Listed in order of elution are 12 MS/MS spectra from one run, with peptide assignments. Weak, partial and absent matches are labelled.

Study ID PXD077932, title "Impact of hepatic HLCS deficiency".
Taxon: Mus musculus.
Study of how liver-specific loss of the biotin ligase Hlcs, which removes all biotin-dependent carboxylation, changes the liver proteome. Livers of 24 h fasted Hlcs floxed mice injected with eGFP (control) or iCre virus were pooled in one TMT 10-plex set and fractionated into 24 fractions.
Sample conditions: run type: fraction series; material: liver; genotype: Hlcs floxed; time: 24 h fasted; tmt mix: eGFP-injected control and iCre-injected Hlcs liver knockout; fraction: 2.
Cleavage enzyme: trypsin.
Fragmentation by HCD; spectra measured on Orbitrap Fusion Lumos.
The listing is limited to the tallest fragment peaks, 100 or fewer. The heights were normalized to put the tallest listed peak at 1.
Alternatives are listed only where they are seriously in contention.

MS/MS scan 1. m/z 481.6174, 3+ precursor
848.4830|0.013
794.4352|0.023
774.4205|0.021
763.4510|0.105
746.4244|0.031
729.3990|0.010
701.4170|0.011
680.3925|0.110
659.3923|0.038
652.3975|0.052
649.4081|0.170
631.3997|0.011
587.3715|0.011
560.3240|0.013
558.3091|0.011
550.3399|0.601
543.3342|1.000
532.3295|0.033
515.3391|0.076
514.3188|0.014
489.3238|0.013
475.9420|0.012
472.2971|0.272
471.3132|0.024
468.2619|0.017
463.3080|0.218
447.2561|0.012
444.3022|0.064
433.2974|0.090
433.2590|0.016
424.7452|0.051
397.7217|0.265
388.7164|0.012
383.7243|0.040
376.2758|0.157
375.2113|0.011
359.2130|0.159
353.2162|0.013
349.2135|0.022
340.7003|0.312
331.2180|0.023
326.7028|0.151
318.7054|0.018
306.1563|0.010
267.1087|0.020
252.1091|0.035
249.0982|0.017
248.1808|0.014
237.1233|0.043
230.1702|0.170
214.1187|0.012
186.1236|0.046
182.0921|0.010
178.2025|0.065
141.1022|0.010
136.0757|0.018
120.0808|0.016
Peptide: [TMT6plex]-EIAHNVSSK[TMT6plex] (confidence 99%)
Matched peaks:
b3 543.3342
y3 550.3399
b4++ 340.7003
b2 472.2971
b5++ 397.7217
y2 463.3080
whole tag 230.1702
y4 649.4081
b1 359.2130
y1 376.2758
b4 680.3925
y5 763.4510
a3 515.3391
a2 444.3022
a4 652.3975
internal NV-CO 186.1236
internal HN 252.1091
y3-H2O 532.3295
y5-NH3 746.4244
b5 794.4352
a1 331.2180
internal NV 214.1187
parent-NH3+++ 475.9420
b5-H2O++ 388.7164
b6++ 447.2561
y4-H2O 631.3997

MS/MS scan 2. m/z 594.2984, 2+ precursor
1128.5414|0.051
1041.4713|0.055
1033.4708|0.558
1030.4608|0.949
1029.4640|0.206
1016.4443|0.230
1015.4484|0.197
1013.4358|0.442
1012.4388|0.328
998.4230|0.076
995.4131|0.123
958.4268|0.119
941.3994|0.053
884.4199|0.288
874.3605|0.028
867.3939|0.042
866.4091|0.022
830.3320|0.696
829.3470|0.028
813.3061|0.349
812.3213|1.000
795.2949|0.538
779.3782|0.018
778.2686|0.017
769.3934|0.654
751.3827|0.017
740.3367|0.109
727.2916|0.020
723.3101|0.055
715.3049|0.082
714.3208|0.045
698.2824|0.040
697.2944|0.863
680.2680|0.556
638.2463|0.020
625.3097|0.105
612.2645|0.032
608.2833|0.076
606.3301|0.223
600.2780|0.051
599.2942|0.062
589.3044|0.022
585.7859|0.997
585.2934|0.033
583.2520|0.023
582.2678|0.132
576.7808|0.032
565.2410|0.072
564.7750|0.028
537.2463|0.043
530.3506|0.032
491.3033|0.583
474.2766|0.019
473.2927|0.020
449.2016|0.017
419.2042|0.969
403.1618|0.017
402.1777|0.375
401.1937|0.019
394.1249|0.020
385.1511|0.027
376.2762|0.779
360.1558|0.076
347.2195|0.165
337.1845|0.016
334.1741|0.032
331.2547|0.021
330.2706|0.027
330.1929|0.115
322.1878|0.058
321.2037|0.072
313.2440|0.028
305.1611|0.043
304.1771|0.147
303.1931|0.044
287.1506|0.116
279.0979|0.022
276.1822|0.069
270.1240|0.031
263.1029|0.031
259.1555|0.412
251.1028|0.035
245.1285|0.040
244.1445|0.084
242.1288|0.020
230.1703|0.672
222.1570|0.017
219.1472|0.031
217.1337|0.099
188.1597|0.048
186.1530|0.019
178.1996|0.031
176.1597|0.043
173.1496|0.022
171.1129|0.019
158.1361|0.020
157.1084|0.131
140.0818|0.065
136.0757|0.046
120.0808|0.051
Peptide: RFDYDDK[TMT6plex] (confidence 98%)
Matched peaks:
b6 812.3213
parent-NH3++ 585.7859
b3 419.2042
b5 697.2944
y1 376.2762
whole tag 230.1703
y4 769.3934
y2 491.3033
b5-NH3 680.2680
b6-NH3 795.2949
b3-NH3 402.1777
y5 884.4199
y3 606.3301
b2 304.1771
b4 582.2678
b2-NH3 287.1506
b4-NH3 565.2410
a2 276.1822
immonium F 120.0808
immonium Y 136.0757
y5-NH3 867.3939
internal DY-CO 251.1028
parent-H2O++ 585.2934
internal FD 263.1029
internal DY 279.0979
y3-NH3 589.3044
y5-H2O 866.4091
y2-H2O 473.2927
internal DYD 394.1249
y2-NH3 474.2766
b3-H2O 401.1937
y4-H2O 751.3827

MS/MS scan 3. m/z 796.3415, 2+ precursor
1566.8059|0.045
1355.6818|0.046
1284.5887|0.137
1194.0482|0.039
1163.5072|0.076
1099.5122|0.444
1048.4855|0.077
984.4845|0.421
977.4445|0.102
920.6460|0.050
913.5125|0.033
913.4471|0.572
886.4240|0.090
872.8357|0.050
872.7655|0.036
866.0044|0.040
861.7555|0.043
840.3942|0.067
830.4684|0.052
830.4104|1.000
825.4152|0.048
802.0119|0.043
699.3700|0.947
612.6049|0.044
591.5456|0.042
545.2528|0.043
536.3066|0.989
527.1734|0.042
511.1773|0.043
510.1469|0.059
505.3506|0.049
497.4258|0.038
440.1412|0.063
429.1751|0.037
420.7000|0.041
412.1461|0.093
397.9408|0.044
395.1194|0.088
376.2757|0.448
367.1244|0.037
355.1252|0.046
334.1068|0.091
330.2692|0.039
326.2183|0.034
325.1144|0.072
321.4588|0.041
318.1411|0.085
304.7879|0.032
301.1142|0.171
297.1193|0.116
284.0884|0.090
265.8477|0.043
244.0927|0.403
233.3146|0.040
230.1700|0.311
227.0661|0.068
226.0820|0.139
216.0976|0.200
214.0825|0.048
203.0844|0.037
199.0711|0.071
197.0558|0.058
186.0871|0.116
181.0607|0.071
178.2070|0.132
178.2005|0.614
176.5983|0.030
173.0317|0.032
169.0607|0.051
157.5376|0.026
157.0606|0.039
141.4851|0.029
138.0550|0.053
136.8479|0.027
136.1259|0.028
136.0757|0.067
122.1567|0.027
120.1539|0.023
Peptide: NEGQDAM[Oxidation]MYC[Carbamidomethyl]K[TMT6plex] (confidence 99%)
Matched peaks:
y4 830.4104
y2 536.3066
y3 699.3700
y5-CH4SO 913.4471
y1 376.2757
y7-CH4SO 1099.5122
y6-CH4SO 984.4845
b2 244.0927
whole tag 230.1700
a2 216.0976
b3 301.1142
b2-H2O 226.0820
y9-CH4SO 1284.5887
internal GQ 186.0871
y5 977.4445
b4-NH3 412.1461
internal DAM[Oxidation] 334.1068
b3-NH3 284.0884
y6 1048.4855
y7 1163.5072
b2-NH3 227.0661
immonium Y 136.0757
b5-NH3 527.1734
b4 429.1751

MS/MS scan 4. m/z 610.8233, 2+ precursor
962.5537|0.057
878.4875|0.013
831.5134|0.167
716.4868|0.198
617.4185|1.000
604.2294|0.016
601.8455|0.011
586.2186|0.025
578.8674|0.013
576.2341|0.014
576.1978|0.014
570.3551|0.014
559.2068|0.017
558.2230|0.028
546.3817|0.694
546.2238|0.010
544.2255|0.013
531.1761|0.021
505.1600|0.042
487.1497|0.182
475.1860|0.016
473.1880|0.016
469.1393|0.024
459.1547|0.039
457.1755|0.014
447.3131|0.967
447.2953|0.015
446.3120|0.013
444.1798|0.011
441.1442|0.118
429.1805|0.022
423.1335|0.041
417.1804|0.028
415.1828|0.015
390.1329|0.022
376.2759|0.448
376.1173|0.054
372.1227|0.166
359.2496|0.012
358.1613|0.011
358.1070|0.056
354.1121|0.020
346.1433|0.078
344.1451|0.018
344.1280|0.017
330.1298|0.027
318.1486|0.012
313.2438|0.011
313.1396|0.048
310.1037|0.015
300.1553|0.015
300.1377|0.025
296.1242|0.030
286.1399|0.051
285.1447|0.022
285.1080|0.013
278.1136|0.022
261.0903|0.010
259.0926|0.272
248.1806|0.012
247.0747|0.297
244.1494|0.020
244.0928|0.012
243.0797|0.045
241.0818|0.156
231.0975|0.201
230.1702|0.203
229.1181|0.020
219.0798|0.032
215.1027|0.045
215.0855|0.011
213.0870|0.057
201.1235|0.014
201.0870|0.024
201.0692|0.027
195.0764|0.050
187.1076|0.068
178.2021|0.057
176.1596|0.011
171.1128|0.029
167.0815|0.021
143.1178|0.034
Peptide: EEMDVAVAK[TMT6plex] (confidence 99%)
Matched peaks:
y4 617.4185
y2 447.3131
y3 546.3817
y1 376.2759
internal MD 247.0747
b2 259.0926
whole tag 230.1702
a2 231.0975
y5 716.4868
b4-H2O 487.1497
y6 831.5134
b3-H2O 372.1227
b2-H2O 241.0818
internal MDV 346.1433
internal DV-CO 187.1076
y7 962.5537
internal EMD-H2O 358.1070
internal EMD 376.1173
internal DVA 286.1399
internal DV 215.1027
internal EM-H2O 243.0797
b4 505.1600
internal VA-CO 143.1178
internal MD-CO 219.0798
internal VA 171.1128
internal MDVA 417.1804
b5-H2O 586.2186
b3 390.1329
b5 604.2294
internal EMDV 475.1860
a5 576.2341
y1-NH3 359.2496
internal EM 261.0903

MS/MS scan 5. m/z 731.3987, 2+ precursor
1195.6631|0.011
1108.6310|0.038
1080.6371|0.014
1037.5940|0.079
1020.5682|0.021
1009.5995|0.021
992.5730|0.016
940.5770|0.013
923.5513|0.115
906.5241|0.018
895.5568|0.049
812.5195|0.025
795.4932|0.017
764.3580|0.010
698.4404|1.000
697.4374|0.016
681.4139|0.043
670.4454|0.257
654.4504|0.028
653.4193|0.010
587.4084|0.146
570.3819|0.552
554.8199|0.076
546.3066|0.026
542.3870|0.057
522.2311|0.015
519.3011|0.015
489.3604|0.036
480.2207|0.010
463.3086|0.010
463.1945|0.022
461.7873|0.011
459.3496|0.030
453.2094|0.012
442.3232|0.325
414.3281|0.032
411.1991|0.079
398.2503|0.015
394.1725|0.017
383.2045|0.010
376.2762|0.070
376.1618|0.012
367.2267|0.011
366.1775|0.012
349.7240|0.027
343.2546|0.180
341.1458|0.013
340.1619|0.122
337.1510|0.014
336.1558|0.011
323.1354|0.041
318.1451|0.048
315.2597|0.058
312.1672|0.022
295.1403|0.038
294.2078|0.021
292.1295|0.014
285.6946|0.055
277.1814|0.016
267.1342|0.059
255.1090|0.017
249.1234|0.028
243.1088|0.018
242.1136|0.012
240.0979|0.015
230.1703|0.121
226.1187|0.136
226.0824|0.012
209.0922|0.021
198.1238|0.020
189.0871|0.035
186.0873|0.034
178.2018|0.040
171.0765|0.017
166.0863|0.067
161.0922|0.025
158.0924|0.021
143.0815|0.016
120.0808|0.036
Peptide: [TMT6plex]-LVQQPQNASTF (confidence 99%)
Matched peaks:
b4 698.4404
b3 570.3819
b2 442.3232
a4 670.4454
b1 343.2546
internal QP 226.1187
internal PQN 340.1619
whole tag 230.1703
b6 923.5513
b7 1037.5940
internal PQNA 411.1991
y1 166.0863
y2 267.1342
a1 315.2597
a3 542.3870
a6 895.5568
b4-NH3 681.4139
b8 1108.6310
immonium F 120.0808
internal ST 189.0871
internal NA 186.0873
a2 414.3281
y2-H2O 249.1234
internal ST-CO 161.0922
a7 1009.5995
b7-NH3 1020.5682
internal NA-CO 158.0924
internal QP-CO 198.1238
internal QN 243.1088
b6-NH3 906.5241
internal ST-H2O 171.0765
b5 795.4932
a8 1080.6371
y3-H2O 336.1558
b9 1195.6631
y7 764.3580

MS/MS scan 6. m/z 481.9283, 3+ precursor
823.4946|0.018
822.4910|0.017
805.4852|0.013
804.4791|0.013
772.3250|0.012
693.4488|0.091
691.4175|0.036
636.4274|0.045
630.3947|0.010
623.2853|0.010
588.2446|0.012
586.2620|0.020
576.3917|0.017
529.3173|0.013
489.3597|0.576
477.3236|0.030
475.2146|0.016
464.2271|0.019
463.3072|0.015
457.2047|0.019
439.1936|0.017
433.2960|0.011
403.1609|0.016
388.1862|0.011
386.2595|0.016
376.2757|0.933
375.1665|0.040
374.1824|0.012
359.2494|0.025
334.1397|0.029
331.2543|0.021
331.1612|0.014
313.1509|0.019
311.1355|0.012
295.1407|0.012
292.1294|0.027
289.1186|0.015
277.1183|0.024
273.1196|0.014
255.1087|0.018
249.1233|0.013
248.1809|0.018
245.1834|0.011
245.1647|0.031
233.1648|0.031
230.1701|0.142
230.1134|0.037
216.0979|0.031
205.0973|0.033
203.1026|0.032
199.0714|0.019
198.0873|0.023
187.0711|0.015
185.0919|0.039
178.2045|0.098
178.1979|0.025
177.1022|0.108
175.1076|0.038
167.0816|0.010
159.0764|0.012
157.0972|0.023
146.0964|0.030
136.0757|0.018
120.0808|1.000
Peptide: TTQSGFEGFLK[TMT6plex] (confidence 99%)
Matched peaks:
immonium F 120.0808
y1 376.2757
y2 489.3597
whole tag 230.1701
internal GF-CO 177.1022
y4 693.4488
y3 636.4274
b2-H2O 185.0919
a2 175.1076
internal TQ 230.1134
internal GF 205.0973
b2 203.1026
internal QS 216.0979
internal GFE 334.1397
internal SGF 292.1294
y1-NH3 359.2494
internal FE 277.1183
internal QS-H2O 198.0873
b5-H2O 457.2047
b3-H2O 313.1509
y5 iso1 823.4946
internal QSG-H2O 255.1087
y5 822.4910
b5 475.2146
internal EG 187.0711
b3 331.1612
internal QSG 273.1196
internal FE-CO 249.1233
y5-H2O iso1 805.4852
y5-H2O 804.4791
internal EG-CO 159.0764
y2++ 245.1834

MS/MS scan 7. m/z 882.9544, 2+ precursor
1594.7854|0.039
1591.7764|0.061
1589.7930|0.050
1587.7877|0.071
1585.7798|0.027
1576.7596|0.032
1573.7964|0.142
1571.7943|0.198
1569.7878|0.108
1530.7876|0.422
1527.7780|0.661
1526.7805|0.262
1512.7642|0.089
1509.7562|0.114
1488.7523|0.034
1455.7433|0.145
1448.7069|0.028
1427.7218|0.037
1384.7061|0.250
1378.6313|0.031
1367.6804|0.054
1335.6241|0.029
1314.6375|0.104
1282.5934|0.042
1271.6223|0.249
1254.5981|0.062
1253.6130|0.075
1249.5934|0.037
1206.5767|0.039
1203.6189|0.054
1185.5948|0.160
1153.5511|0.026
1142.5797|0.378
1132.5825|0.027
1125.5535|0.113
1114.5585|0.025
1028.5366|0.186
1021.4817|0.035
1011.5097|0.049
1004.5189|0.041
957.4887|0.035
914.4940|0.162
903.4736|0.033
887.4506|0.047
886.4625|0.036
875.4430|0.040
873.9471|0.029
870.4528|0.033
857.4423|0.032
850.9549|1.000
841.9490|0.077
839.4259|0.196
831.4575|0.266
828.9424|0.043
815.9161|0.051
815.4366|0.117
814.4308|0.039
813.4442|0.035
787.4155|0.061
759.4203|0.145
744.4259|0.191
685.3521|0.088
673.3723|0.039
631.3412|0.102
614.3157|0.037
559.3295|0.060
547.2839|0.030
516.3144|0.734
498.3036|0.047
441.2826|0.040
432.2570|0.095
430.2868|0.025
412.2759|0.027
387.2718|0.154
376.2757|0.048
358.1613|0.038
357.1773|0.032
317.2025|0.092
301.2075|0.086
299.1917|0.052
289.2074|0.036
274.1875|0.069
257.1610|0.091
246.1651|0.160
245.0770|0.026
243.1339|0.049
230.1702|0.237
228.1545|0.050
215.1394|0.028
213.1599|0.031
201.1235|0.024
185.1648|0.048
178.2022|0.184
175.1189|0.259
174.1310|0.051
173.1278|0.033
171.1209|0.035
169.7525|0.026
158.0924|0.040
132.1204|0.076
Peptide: [TMT6plex]-ALENNM[Dioxidation]SLDEIVR (confidence 85%); alternatively something unlisted (confidence 15%)
Matched peaks:
y4 516.3144
y7 831.4575
y1 175.1189
whole tag 230.1702
y6 744.4259
y3 387.2718
y5 631.3412
y2-NH3 257.1610
b1 301.2075
y2 274.1875
y4-H2O 498.3036
y1-NH3 158.0924
y7-NH3 814.4308
internal LDE 358.1613
b9 1249.5934
y5-NH3 614.3157
y7-H2O 813.4442
b7 1021.4817
internal LEN 357.1773
b10 1378.6313
parent-H2O++ 873.9471

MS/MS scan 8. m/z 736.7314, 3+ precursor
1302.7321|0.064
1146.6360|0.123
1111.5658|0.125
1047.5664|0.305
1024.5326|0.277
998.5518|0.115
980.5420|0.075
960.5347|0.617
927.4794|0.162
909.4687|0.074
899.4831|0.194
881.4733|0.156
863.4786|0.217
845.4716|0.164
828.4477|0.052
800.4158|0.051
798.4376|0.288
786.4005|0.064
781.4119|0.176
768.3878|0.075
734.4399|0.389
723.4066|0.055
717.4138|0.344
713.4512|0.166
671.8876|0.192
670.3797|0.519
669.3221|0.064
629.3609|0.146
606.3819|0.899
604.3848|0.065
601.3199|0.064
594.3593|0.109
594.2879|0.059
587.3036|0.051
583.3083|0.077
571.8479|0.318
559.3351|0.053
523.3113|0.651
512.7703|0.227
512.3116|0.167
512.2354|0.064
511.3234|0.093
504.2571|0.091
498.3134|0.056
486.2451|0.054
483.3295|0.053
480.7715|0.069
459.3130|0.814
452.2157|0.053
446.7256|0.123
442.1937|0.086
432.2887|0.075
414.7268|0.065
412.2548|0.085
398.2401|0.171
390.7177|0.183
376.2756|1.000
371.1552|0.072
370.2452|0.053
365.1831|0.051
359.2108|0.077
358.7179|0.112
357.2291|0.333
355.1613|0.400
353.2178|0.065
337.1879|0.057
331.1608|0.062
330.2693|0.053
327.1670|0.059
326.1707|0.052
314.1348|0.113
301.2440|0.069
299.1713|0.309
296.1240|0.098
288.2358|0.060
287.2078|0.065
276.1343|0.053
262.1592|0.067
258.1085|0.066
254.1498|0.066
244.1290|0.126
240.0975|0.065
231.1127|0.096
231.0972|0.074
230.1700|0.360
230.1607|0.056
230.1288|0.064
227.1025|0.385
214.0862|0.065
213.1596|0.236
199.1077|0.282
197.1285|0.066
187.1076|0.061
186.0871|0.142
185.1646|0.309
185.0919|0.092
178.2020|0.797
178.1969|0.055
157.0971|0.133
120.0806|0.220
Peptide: VLGQLTETGVVSPEQFM[Oxidation]K[TMT6plex] (confidence 99%)
Matched peaks:
y1 376.2756
y3-CH4SO 606.3819
y2-CH4SO 459.3130
y2 523.3113
y6-CH4SO 960.5347
y3 670.3797
internal PEQ 355.1613
y4-CH4SO 734.4399
whole tag 230.1700
internal LGQ 299.1713
a2 185.1646
y7-CH4SO 1047.5664
y4 798.4376
y6 1024.5326
b2 213.1596
y6++ 512.7703
immonium F 120.0806
y5-CH4SO 863.4786
b9 899.4831
y4-NH3 781.4119
b4 398.2401
y5 927.4794
b9-H2O 881.4733
y7 1111.5658
y8-CH4SO 1146.6360
b10 998.5518
internal SPE 314.1348
b6-H2O 594.3593
internal SPE-H2O 296.1240
b5 511.3234
y6-NH3++ 504.2571
internal SPEQ 442.1937
internal LGQL 412.2548
b10-H2O 980.5420
y5-H2O 909.4687
y6-CH4SO++ 480.7715
y2++ 262.1592
y10-CH4SO 1302.7321
y2-CH4SO++ 230.1607
b7-H2O 723.4066
a5 483.3295
a4 370.2452

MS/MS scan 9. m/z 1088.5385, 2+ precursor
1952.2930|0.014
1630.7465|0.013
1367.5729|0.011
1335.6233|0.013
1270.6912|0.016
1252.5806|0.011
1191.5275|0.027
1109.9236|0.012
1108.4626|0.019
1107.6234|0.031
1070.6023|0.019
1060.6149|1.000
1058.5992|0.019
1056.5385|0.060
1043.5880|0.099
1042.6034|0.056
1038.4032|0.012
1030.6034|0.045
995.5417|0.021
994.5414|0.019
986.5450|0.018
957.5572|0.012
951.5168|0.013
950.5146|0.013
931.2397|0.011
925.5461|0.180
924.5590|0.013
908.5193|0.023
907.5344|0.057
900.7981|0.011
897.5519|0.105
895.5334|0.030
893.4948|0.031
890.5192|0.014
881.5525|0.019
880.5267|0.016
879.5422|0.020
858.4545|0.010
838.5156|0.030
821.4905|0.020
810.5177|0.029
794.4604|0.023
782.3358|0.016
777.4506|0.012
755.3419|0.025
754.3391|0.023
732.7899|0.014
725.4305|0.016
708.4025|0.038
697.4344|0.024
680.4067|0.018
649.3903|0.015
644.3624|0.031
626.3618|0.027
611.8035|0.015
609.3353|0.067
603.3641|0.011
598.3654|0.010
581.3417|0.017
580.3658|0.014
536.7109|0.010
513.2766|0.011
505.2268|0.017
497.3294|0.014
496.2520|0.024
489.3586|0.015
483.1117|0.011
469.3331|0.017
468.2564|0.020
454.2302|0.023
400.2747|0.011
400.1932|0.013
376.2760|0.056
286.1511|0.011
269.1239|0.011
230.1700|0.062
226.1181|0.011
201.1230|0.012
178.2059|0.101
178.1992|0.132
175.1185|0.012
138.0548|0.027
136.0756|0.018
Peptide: [TMT6plex]-C[Carbamidomethyl]DNYM[Oxidation]ENLLQC[Carbamidomethyl]IK[TMT6plex] picked at isotope +1 (confidence 85%); alternatively something unlisted (confidence 15%)
Matched peaks:
whole tag 230.1700
y1 376.2760
a4 iso1 755.3419
a4 754.3391
b7-CH4SO 1108.4626
immonium Y 136.0756
b2 505.2268
b4 782.3358
y2 489.3586
y3 649.3903
y4 777.4506

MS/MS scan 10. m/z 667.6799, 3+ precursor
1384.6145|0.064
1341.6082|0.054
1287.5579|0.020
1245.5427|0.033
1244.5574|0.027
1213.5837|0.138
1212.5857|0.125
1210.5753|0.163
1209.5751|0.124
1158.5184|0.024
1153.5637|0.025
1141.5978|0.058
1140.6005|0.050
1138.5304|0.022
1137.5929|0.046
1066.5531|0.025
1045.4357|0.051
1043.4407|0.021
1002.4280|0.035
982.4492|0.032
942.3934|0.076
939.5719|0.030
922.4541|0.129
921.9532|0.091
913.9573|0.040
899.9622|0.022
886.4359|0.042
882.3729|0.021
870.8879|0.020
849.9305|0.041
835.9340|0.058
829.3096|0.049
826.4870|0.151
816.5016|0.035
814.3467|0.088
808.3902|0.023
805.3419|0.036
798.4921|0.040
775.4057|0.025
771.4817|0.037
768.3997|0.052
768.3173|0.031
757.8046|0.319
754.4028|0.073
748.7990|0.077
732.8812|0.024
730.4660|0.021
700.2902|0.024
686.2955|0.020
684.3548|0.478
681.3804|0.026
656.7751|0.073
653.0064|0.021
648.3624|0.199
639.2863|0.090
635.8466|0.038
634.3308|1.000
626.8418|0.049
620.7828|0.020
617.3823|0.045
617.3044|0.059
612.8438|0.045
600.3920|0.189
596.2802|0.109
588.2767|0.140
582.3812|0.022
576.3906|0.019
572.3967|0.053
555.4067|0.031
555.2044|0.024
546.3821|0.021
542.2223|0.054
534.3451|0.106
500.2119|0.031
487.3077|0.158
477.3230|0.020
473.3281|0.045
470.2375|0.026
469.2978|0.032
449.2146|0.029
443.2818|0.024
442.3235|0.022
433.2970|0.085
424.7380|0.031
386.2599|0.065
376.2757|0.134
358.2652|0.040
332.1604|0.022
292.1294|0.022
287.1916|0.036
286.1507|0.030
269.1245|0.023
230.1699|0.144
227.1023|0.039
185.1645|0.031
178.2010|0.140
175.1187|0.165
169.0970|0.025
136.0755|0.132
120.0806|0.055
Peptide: none found

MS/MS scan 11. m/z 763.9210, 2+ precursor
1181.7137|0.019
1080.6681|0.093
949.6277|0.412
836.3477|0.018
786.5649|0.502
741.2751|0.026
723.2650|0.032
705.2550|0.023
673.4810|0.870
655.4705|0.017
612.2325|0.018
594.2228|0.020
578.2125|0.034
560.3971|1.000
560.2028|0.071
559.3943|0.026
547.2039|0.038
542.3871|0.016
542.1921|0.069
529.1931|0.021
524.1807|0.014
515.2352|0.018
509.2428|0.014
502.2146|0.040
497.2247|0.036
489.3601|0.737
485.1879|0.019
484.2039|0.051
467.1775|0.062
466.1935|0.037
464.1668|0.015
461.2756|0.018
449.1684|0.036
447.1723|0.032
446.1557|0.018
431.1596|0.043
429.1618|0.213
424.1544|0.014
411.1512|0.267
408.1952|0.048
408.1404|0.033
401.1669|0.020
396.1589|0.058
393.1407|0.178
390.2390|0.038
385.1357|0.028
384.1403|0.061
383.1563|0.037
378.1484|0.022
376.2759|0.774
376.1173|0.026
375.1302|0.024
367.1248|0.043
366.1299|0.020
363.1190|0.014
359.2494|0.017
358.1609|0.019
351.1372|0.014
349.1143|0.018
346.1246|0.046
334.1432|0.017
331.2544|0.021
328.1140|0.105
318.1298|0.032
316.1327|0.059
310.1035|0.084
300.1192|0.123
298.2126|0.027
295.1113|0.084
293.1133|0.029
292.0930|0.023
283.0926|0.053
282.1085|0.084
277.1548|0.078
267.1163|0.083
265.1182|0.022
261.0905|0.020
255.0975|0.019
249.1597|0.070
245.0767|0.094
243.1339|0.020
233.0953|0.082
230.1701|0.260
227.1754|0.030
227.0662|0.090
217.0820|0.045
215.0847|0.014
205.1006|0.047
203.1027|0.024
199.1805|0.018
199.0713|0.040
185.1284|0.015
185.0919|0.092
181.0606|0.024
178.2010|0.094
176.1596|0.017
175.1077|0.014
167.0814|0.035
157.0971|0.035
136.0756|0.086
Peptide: EDTTMYLLALK[TMT6plex] (confidence 99%)
Matched peaks:
y3 560.3971
y4 673.4810
y1 376.2759
y2 489.3601
y5 786.5649
y6 949.6277
whole tag 230.1701
b4-H2O 429.1618
b3-H2O 328.1140
b2 245.0767
y7 1080.6681
internal TT-H2O 185.0919
b2-H2O 227.0662
immonium Y 136.0756
internal MY 295.1113
internal MY-CO 267.1163
internal TM 233.0953
internal YL 277.1548
b5-H2O 560.2028
internal YL-CO 249.1597
internal TTM-H2O 316.1327
internal TMY 396.1589
internal MYL 408.1952
internal TM-CO 205.1006
b3 346.1246
a2 217.0820
internal YLL 390.2390
internal DTTM 449.1684
b5 578.2125
a3 318.1298
b4 447.1723
b6-H2O 723.2650
internal LL 227.1754
internal LLA 298.2126
b6 741.2751
internal TT 203.1027
internal TMY-H2O 378.1484
y8 1181.7137
internal LL-CO 199.1805
b7-H2O 836.3477
internal YLLA 461.2756
y4-H2O 655.4705
y1-NH3 359.2494
internal TTM 334.1432
y3-H2O 542.3871
internal LA 185.1284
internal TM-H2O 215.0847
internal TT-CO 175.1077
internal TMYL 509.2428

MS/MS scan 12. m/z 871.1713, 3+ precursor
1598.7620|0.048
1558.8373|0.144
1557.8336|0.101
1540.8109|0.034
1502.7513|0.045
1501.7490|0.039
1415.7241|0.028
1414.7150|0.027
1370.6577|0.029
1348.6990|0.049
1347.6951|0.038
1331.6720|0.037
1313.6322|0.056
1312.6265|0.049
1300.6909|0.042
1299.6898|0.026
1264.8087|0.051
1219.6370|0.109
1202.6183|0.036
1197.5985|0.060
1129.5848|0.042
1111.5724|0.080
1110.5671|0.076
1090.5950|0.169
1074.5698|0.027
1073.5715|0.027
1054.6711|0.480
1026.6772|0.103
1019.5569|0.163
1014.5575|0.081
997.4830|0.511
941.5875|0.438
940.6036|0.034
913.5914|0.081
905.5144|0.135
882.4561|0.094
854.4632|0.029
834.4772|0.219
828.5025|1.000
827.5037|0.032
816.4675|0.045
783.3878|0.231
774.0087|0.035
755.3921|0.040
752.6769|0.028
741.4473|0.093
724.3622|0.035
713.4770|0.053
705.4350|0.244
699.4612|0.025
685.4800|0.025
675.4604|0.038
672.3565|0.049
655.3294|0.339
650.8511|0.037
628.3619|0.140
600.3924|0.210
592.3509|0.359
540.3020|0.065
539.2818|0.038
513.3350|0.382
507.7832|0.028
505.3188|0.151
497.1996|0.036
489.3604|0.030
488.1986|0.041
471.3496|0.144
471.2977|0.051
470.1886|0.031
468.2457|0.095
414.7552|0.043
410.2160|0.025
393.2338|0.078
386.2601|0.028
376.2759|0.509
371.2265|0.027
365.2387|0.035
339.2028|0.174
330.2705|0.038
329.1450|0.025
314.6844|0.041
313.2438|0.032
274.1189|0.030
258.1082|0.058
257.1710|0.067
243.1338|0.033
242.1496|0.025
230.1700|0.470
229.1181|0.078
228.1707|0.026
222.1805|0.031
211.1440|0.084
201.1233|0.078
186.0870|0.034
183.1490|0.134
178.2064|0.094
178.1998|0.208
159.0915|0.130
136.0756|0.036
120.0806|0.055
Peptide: K[TMT6plex]LELDILPLQEANAELSEK[TMT6plex] (confidence 98%)
Matched peaks:
b5 828.5025
y1 376.2759
b7 1054.6711
whole tag 230.1700
b6 941.5875
y3 592.3509
y4 705.4350
y5 834.4772
b3 600.3924
internal PLQ 339.2028
y8 1090.5950
y7 1019.5569
y2 505.3188
y12 iso1 1558.8373
b2 471.3496
y6 905.5144
internal LP-CO 183.1490
y9 1219.6370
a7 1026.6772
y12 1557.8336
internal PLQE 468.2457
internal LP 211.1440
a6 913.5914
internal LS 201.1233
internal LD 229.1181
internal QE 258.1082
b4 713.4770
b9 1264.8087
b6++ 471.2977
y10 iso1 1348.6990
y5-H2O 816.4675
b5++ 414.7552
a1 330.2705
y10 1347.6951
internal PLQEA 539.2818
y9-NH3 1202.6183
internal AN 186.0870
y12-NH3 1540.8109
internal LE 243.1338
y8-NH3 iso1 1074.5698
y8-NH3 1073.5715
a4 685.4800
internal QEA 329.1450
internal LQ 242.1496